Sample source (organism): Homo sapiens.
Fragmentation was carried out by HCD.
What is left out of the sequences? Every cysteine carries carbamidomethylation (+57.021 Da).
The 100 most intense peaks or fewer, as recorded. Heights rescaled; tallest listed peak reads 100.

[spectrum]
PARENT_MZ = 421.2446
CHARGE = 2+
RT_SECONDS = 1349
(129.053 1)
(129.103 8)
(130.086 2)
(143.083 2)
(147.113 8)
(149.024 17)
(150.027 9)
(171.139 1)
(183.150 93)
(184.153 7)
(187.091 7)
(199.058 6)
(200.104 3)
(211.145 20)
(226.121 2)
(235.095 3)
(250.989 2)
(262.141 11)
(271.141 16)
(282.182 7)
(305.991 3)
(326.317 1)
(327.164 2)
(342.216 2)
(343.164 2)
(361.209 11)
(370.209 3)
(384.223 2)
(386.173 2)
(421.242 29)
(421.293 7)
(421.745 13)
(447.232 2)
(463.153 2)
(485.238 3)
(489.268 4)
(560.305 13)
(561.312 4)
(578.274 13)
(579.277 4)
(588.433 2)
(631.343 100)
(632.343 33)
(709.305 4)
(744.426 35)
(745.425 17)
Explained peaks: 147.113 (y1) | 262.141 (y2) | 361.209 (y3) | 489.268 (y4) | 560.305 (y5) | 631.343 (y6) | 744.426 (y7) | 211.145 (b2) | 282.182 (b3) | 129.103 (y1-H2O) | 130.086 (y1-NH3) | 183.150 (a2) | 421.242 (precursor++) | 143.083 (int AA) | 200.104 (int AQ) | 271.141 (int AAQ) | 343.164 (int QVD) | 370.209 (int AAQV) | 384.223 (int IAAQ) | 184.153 (a2 M+1) | 421.745 (precursor++ M+1) | 561.312 (y5 M+1) | 632.343 (y6 M+1) | 745.425 (y7 M+1)
Peptide candidates: {"PIAAQVDK": "99%"}
Mods: none; Bonds covered: 7 of 7; Protein's organism: Homo sapiens